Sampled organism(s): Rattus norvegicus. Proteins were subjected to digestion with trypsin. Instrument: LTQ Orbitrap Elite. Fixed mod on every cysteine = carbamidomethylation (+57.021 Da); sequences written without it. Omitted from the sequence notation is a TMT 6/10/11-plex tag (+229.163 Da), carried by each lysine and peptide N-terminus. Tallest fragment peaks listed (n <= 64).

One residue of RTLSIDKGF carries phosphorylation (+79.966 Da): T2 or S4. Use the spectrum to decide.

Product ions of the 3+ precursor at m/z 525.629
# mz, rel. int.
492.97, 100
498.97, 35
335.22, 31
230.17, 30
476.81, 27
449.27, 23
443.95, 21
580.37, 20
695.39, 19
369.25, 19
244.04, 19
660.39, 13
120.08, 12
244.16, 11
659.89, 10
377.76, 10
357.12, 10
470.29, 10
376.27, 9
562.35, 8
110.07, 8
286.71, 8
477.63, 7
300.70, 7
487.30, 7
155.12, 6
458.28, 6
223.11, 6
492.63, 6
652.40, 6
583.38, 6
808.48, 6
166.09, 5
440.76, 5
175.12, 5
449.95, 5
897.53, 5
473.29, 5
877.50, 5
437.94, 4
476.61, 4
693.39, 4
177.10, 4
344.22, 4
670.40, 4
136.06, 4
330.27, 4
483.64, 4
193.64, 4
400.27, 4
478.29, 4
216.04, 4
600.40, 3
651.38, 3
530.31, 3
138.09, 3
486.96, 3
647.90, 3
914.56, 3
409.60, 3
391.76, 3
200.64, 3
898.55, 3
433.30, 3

The modification lies on S4, hence RTLS[+79.9663]IDKGF. b2++ at 244.16, b3++ at 300.70 and b3+ at 600.40 will fit S4 but will not fit T2.

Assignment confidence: 0.99
Matched peaks: 120.08 is imm. F | 166.09 is y1+ | 193.64 is b1++ | 223.11 is y2+ | 230.17 is tag ion | 244.16 is b2++ | 300.70 is b3++ | 335.22 is b4-H3PO4++ | 391.76 is b5-H3PO4++ | 449.27 is b6-H3PO4++ | 470.29 is b2-NH3+ | 473.29 is int DK | 492.97 is precursor-H3PO4+++ | 530.31 is int DKG | 562.35 is y3-H2O+ | 580.37 is y3+ | 583.38 is b3-NH3+ | 600.40 is b3+ | 695.39 is y4+ | 808.48 is y5+ | 877.50 is y6-H3PO4+ | 897.53 is b6-H3PO4+